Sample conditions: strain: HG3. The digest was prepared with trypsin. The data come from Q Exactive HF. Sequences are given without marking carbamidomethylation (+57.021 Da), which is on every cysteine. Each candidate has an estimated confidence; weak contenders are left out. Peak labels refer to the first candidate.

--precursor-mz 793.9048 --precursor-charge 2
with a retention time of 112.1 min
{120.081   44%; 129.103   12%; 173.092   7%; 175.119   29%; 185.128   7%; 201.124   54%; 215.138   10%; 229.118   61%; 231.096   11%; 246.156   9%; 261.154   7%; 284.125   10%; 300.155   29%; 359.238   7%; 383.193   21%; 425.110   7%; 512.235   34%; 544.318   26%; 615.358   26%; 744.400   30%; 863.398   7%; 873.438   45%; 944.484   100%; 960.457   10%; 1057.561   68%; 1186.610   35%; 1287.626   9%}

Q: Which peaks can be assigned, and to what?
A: 944.484 (y9), 1057.561 (y10), 229.118 (b2), 201.124 (a2), 873.438 (y8), 1186.610 (y11), 512.235 (b5-H2O), 744.400 (y7), 300.155 (b3), 175.119 (y1), 615.358 (y6), 544.318 (y5), 383.193 (b4-H2O), 231.096 (int(TE)), 246.156 (y2), 185.128 (int(LA)), 173.092 (int(AT)), 359.238 (y3)

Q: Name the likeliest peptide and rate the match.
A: DLATEIAEEAGQLAR - 99%